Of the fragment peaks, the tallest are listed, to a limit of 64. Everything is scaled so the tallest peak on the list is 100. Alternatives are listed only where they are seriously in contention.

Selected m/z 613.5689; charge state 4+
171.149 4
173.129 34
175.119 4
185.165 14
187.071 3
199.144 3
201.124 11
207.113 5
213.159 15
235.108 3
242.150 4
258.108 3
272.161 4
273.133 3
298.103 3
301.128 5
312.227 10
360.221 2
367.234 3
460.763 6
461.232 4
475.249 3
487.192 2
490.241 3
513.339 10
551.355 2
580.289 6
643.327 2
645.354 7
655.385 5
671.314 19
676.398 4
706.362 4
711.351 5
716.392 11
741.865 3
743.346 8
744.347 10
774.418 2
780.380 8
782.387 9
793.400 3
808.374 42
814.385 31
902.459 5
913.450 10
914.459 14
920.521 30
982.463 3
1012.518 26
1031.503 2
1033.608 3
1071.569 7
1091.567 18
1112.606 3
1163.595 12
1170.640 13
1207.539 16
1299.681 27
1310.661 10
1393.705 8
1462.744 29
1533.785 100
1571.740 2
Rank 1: MERPSQLHLAFTC(+57.02)LSEYLKK, 90%
Mods: carbamidomethylation on C13
Monoisotopic mass: 2450.2450 Da
Mass error: +0.6 ppm
Organism: Nematostella vectensis
Order not fixed by the main ion series: M1-H8, L9-A10, L14-E16, Y17-K20
Peak labels: b10 at 1163.595, b11 at 1310.661, b12-H2O at 1393.705, b12^2 at 706.362, b8^2 at 490.241, b13 at 1571.740, y4 at 551.355

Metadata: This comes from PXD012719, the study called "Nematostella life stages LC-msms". The origin of the sample is Nematostella vectensis. Enzyme used for proteolysis: trypsin. The mass spectrometer used for acquisition was Q Exactive. Fragments with a clear isotope pattern were recalculated as singly charged ions.